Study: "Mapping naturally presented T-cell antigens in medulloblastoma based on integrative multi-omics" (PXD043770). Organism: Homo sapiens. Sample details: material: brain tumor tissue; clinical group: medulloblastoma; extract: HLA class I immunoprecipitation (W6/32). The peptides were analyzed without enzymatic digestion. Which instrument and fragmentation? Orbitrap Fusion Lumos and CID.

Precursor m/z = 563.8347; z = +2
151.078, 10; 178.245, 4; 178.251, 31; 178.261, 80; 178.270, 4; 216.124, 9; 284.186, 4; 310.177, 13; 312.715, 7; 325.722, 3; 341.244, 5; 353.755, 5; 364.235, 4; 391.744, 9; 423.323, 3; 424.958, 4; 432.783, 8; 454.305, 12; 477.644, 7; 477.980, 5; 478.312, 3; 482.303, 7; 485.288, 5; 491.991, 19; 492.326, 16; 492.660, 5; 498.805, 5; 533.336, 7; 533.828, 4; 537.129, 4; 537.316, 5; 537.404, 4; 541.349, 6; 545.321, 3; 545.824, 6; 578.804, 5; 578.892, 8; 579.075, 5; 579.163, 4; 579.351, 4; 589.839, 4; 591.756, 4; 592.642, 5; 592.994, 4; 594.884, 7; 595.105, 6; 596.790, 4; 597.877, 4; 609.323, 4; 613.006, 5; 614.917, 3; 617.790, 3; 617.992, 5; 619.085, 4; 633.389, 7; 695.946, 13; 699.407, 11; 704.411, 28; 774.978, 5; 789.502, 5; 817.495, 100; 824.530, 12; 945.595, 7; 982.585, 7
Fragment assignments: y2 = 310.177 | y5 = 699.407 | b6 = 704.411 | a7 = 789.502 | b7 = 817.495 | b8 = 945.595
Rank 1: RITGYIIKY (likely, 75%) / GRYTILIKY (unlikely, 15%)